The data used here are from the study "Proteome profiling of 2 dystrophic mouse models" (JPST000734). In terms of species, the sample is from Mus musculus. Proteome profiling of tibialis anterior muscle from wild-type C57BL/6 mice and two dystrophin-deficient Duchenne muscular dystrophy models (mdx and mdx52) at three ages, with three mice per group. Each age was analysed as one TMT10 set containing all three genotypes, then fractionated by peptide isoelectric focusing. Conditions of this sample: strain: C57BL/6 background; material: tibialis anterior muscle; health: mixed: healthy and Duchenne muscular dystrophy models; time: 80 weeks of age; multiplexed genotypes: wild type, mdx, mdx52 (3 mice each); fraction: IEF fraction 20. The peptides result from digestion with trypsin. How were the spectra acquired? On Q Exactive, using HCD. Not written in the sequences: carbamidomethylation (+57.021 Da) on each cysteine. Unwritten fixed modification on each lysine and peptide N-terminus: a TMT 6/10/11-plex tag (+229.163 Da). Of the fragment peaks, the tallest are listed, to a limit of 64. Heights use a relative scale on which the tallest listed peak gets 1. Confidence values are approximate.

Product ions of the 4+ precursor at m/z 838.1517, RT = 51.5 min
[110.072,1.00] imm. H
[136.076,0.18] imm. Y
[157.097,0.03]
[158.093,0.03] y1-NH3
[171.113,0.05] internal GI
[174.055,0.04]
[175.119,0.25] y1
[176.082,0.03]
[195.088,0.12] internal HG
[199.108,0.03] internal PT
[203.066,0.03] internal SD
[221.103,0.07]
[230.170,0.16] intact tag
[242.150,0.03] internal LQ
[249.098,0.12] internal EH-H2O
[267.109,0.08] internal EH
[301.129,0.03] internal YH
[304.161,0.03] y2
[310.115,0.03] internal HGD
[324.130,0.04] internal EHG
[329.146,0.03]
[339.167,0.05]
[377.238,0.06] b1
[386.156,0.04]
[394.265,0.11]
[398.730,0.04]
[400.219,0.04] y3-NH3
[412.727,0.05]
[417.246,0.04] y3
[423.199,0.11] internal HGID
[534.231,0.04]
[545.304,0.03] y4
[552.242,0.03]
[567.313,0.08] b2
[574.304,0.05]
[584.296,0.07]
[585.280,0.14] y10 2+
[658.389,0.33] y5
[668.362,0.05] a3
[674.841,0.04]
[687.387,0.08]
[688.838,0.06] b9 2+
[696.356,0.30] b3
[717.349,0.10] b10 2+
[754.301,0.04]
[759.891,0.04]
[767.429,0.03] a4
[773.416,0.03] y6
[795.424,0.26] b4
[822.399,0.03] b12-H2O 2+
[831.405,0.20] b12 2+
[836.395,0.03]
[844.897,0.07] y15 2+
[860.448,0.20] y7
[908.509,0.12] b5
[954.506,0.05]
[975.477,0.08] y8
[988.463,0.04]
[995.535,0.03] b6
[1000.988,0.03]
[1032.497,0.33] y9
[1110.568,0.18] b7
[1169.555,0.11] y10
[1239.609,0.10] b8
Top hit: FW[Trp->Kynurenin]EVISDEHGIDPTGTYHGDSDLQLER [very likely]
Modified residues: oxidation to kynurenine on W2 | Error: +1.2 ppm | Matched intensity: 84% | Bonds covered: 21 of 26 | Order taken from the database: I11-D12, P13-Y17